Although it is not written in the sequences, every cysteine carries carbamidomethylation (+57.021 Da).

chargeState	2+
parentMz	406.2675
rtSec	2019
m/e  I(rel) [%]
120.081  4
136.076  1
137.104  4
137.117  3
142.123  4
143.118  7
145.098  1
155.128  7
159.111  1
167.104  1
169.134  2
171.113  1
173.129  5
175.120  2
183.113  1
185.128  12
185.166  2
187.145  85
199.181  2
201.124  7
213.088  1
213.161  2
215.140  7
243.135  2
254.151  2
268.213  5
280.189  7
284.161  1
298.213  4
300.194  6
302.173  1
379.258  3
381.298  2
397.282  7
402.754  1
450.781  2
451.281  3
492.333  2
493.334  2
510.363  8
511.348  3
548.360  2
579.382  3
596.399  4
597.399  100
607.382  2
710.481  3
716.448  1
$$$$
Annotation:
m/z 173.129: int. IS-CO
m/z 183.113: int. IS-H2O
m/z 185.128: y1
m/z 185.166: int. LV-CO
m/z 187.145: a2
m/z 201.124: int. IS
m/z 213.161: int. LV
m/z 215.140: b2
m/z 284.161: b3-H2O
m/z 298.213: y2
m/z 300.194: int. SLV
m/z 302.173: b3
m/z 397.282: y3
m/z 510.363: y4
m/z 597.399: y5
m/z 710.481: y6
Proposed sequence: TISLVIR[Label:13C(6)15N(4)] - 99%
Modified residues: a heavy SILAC label on R7
Molecular formula: C30[13C]6H68N6[15N]4O10
Monoisotopic mass: 810.5203 Da
Precursor mass error: +0.2 ppm
Bond coverage: 6 of 6
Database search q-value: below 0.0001
Protein match: Plectin (PLEC, Q15149)
Protein positions: 1227-1233
Protein's organism: Homo sapiens
Precursor neutral mass: 810.520 Da

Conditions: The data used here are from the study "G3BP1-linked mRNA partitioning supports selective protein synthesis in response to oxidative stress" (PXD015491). Sample: Homo sapiens. Conditions of this sample: strain: PC-3; material: cells; extract: streptavidin pull-down of APEX-biotinylated proteins; silac mix: light empty-vector APEX control and heavy APEX-G3BP1. For digestion, trypsin was used. The fragmentation method was HCD, and the measurements were made on Orbitrap Fusion Lumos.